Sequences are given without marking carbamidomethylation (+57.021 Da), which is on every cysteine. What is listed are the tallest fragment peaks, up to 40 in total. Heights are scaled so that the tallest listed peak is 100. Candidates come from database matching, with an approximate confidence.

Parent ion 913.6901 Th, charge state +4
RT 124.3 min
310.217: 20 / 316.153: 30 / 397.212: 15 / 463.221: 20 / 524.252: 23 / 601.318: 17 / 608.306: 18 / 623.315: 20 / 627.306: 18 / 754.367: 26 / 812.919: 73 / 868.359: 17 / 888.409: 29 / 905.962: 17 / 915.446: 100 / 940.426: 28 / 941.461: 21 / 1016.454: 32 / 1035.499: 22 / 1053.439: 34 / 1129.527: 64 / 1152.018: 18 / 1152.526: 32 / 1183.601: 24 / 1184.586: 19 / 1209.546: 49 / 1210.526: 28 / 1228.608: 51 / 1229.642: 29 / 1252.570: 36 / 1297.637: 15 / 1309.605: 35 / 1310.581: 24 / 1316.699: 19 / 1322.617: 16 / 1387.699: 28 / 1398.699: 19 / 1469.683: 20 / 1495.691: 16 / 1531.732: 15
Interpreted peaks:
524.252	y4
623.315	y5 +V
754.367	y6 +M
940.426	y7 +W
1252.570	y10 +PNT
1309.605	y11 +G
1495.691	y12 +W
316.153	b3 +SEV
463.221	b4 +F
Match: SEVFYPGETVVHGPGEATAVEWGPNTWMVEYGR (good)
Elemental formula: C166H235N41O51S; Monoisotopic mass: 3650.6776 Da; Intensity explained: 21%

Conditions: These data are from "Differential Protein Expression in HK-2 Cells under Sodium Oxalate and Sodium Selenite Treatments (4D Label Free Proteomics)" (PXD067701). The sample was prepared from Homo sapiens. Recorded for this sample: strain: HK-2; material: cells. Proteins were cut into peptides with trypsin. Fragmentation: HCD; instrument: Q Exactive.